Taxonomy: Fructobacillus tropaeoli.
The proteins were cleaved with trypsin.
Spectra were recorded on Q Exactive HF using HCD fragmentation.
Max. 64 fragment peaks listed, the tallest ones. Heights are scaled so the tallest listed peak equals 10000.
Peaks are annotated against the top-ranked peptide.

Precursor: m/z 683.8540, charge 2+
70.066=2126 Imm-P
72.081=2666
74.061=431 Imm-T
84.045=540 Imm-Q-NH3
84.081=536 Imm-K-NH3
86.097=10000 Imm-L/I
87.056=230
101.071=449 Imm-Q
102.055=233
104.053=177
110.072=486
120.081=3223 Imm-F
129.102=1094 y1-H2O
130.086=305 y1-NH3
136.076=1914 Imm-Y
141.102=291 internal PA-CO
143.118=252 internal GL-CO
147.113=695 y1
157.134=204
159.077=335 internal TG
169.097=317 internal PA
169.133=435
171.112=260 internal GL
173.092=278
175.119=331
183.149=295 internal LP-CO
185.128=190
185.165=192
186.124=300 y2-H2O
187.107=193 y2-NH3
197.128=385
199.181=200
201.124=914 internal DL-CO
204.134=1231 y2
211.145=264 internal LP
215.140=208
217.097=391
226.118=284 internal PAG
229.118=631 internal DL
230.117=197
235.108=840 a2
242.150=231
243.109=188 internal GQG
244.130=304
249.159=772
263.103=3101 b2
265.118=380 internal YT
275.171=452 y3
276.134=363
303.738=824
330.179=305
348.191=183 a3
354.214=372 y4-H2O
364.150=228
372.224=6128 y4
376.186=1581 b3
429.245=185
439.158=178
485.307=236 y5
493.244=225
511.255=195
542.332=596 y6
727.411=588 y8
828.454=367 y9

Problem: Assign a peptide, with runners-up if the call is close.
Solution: FDLYTGQGLPAGK, 99%